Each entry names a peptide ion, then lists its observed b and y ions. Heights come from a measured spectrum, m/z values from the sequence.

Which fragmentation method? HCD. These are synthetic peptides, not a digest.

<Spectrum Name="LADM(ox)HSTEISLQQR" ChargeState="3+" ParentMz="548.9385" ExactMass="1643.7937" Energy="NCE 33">
<mz>175.119 185.128 216.122 272.664 300.155 303.178 316.180 336.145 431.236 447.191 451.190 507.732 531.283 544.320 551.248 584.250 599.812 631.352 671.282 673.330 730.844 744.436 766.362 772.329 873.479 901.372 974.527 1014.456 1061.559 1101.488 1198.617</mz>
<height>32 13 1 4 2 13 1 1 38 1 6 1 2 33 2 4 10 100 4 5 8 29 16 4 15 29 19 3 26 2 5</height>
<annotation>"y1" "b2" "y3²⁺" "y4²⁺" "b3" "y2" "y5²⁺" "b6²⁺" "y3" "b4" "b8²⁺" "b9²⁺" "y9²⁺" "y4" "b10²⁺" "b5" "y10²⁺" "y5" "b6" "y11²⁺" "y12²⁺" "y6" "y13²⁺" "b7" "y7" "b8" "y8" "b9" "y9" "b10" "y10"</annotation>
</Spectrum>

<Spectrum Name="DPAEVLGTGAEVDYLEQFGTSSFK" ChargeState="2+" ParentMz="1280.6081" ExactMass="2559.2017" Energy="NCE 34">
<mz>147.113 213.087 284.124 294.181 413.167 468.245 512.235 625.319 626.314 773.383 901.441 1306.631</mz>
<height>11 23 40 12 100 11 50 9 25 20 16 14</height>
<annotation>"y1" "b2" "b3" "y2" "b4" "y4" "b5" "b6" "y6" "y7" "y8" "y11"</annotation>
</Spectrum>

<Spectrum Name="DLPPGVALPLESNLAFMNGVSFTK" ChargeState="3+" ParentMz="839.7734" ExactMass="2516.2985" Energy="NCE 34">
<mz>147.113 229.118 248.160 482.261 638.351 752.394 763.435 883.434 1030.503 1101.540</mz>
<height>61 41 28 48 29 45 31 51 76 100</height>
<annotation>"y1" "b2" "y2" "y4" "y6" "y7" "b8" "y8" "y9" "y10"</annotation>
</Spectrum>

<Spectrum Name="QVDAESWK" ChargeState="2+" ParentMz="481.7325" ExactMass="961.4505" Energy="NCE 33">
<mz>147.113 228.134 333.192 420.224 549.267 620.304 735.331 816.352 834.399</mz>
<height>64 6 34 52 35 33 100 2 10</height>
<annotation>"y1" "b2" "y2" "y3" "y4" "y5" "y6" "b7" "y7"</annotation>
</Spectrum>

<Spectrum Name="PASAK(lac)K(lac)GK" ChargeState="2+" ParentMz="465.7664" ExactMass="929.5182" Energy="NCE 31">
<mz>147.113 169.097 204.134 256.129 264.145 327.166 338.205 404.250 527.282 604.366 675.404 727.398 762.436 784.420 833.473</mz>
<height>44 71 10 19 1 7 7 35 7 25 24 1 100 2 61</height>
<annotation>"y1" "b2" "y2" "b3" "b5²⁺" "b4" "y5²⁺" "y3" "b5" "y4" "y5" "b6" "y6" "b7" "y7"</annotation>
</Spectrum>

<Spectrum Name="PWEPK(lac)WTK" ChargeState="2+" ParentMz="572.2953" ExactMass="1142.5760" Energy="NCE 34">
<mz>147.113 248.160 284.139 366.208 413.182 430.729 434.240 510.235 523.769 634.356 710.351 731.409 860.451 896.430 1046.531</mz>
<height>16 11 49 3 19 2 24 1 1 9 5 100 33 1 35</height>
<annotation>"y1" "y2" "b2" "y5²⁺" "b3" "y6²⁺" "y3" "b4" "y7²⁺" "y4" "b5" "y5" "y6" "b6" "y7"</annotation>
</Spectrum>